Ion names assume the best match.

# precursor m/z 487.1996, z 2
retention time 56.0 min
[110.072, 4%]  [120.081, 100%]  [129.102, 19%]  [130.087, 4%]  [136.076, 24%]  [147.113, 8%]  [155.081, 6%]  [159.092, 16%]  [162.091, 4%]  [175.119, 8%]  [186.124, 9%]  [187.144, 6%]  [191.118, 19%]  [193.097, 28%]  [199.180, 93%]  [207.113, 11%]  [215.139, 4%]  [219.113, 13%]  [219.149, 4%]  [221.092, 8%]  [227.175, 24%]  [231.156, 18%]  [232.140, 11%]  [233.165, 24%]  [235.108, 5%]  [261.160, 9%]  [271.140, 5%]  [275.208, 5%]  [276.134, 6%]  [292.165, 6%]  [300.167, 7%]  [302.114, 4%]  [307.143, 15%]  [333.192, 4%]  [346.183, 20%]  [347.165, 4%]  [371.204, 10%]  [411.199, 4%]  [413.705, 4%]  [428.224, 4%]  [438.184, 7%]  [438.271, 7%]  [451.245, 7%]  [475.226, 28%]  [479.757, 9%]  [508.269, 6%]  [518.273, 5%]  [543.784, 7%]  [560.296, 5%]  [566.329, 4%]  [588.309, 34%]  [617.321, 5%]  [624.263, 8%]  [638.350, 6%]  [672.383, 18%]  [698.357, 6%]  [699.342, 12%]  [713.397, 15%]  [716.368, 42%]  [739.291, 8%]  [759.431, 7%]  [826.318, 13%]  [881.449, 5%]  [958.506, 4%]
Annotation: {"147.113": "y1", "307.143": "y2", "438.184": "y3", "624.263": "y4", "739.291": "y5", "826.318": "y6", "235.108": "b2", "129.102": "y1-H2O", "130.087": "y1-NH3", "207.113": "a2", "120.081": "imm(F)", "159.092": "imm(W)"}
Candidates, best first:
1) FSDWMC(cam)K [confident]
Modified residues: carbamidomethylation on C6
Elemental formula: C43H60N10O12S2
Theoretical neutral mass: 972.3834 Da
Bonds covered: 6 of 6
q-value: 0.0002
Observed mass: 972.385 Da
Residues the ladder does not order: none

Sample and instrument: Species sampled: Phaffia rhodozyma. The enzyme used for digestion was trypsin. Spectra were recorded on Q Exactive HF-X using HCD fragmentation.